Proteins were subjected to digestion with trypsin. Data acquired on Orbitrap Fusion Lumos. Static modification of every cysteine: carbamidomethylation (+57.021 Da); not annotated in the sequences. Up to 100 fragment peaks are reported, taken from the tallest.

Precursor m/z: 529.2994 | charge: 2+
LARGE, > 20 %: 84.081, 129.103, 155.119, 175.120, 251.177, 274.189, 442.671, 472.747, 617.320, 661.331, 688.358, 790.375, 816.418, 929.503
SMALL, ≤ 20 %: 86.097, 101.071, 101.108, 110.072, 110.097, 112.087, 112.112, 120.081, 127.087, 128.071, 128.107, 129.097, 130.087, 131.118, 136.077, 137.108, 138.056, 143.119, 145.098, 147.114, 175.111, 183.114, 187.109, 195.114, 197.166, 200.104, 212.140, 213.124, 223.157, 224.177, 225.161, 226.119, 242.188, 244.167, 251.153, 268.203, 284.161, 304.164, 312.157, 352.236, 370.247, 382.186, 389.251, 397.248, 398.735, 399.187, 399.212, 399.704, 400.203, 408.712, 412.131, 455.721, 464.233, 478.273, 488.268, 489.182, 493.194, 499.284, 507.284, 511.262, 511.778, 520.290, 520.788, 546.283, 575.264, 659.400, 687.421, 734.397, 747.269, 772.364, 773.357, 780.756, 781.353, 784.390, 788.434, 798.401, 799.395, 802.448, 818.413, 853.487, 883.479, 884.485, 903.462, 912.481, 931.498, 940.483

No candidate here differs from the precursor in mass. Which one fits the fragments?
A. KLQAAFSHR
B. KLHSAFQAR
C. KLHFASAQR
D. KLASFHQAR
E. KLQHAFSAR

A
Counting the matched b and y ions gives 11 for A, 6 for B, 6 for C, 6 for D and 8 for E.

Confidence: very high, 99%
Interpreted peaks: imm K-17 = 84.081; imm L/I = 86.097; imm Q = 101.071; a1 = 101.108; imm H = 110.072; imm R-17 = 112.087; imm F = 120.081; y1 = 175.120; b4-18^2 = 212.140; b2-18 = 224.177; b2-17 = 225.161; b2 = 242.188; b3-18 = 352.236; b3 = 370.247; y3-17 = 382.186; y3 = 399.212; y7-18^2 = 399.704; y7-17^2 = 400.203; y7^2 = 408.712; p-17^2 = 520.788; y4 = 546.283; y5 = 617.320; y6 = 688.358; y7-18 = 798.401; y7-17 = 799.395; y7 = 816.418; b8 = 883.479; b8 iso1 = 884.485; y8-17 = 912.481; y8 = 929.503